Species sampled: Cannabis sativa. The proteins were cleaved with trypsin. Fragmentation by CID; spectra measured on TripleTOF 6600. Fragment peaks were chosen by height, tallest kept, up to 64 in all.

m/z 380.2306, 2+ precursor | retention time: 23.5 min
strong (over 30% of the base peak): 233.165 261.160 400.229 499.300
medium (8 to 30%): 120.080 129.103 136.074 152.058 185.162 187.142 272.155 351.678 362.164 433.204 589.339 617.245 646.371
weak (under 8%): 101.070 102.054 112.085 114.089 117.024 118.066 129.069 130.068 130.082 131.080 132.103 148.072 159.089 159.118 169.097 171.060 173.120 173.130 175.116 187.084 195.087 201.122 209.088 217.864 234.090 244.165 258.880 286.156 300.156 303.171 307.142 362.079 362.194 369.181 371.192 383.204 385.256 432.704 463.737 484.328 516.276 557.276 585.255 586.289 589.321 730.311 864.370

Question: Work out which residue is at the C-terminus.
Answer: That is arginine (R).

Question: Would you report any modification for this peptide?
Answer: None.

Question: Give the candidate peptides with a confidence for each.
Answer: LFVPAGR (highly likely, 90%)

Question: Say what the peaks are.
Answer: 120.08 = imm. F, 169.10 = internal PA, 175.12 = y1+, 233.17 = a2+, 261.16 = b2+, 286.16 = y3-NH3+, 383.20 = y4-NH3+, 400.23 = y4+, 499.30 = y5+, 646.37 = y6+

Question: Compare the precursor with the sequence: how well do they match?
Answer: The error is +3.6 ppm relative to the theoretical m/z of 380.2292.

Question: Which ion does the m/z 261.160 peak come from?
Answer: The identity of the m/z 261.160 peak is b2+: the first 2 residues (LF), charge 1+.

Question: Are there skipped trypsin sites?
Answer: Count: 0.

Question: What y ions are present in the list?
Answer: y1, y4, y5 and y6.